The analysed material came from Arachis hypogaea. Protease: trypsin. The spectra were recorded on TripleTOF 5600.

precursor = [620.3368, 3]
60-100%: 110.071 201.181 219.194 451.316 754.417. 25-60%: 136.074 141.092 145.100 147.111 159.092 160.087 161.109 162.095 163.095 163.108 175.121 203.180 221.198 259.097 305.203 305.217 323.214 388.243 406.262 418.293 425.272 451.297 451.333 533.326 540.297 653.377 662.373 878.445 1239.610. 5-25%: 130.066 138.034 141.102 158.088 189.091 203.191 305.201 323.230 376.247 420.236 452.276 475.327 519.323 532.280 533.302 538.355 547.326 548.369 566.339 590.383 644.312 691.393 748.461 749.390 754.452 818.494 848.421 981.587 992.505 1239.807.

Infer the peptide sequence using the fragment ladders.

The precursor ion (m/z 620.3368, charge 3+) has a neutral mass of 1857.989 Da.

y ions read from the C-terminal end; the starting point is water plus a proton (19.018):
y1 175.121: +156.103 = R
y3 425.272: +250.151 = maybe H + L/I; order not shown
y4 540.297: +115.025 = D
y5 653.377: +113.080 = L/I
y6 754.417: +101.040 = T
Spacing between the final y ion and MH+: 1104.58 = an open gap

The b-ion series, read from the N-terminus, with a start of 1.007 (one proton):
b1 418.293: +417.286 = L/I with the terminal +304.21
b2 533.326: +115.033 = D
b3 662.373: +129.047 = E
b4 749.390: +87.017 = S
b5 878.445: +129.055 = E
b6 992.505: +114.060 = N

Given the precursor mass, the b ion at 992.505 and the y ion at 754.417 break bonds that are 113.08 apart: L/I

Combined: (itraq8)-LDESENLTLD[250.151]R. These steps give only the mass of each gap. Any L could be I.

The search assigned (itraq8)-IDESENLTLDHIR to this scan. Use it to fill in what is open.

250.151 Da is HI, whose residues add up to 250.143.
The whole peptide comes to 1857.974 Da, against 1857.989 measured.

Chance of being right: 0.99
Labelled peaks: 110.071 (H immonium) | 754.417 (y6+) | 418.293 (b1+) | 305.217 (intact tag) | 175.121 (y1+) | 653.377 (y5+) | 662.373 (b3+) | 533.326 (b2+) | 425.272 (y3+) | 878.445 (b5+) | 540.297 (y4+) | 749.390 (b4+) | 992.505 (b6+)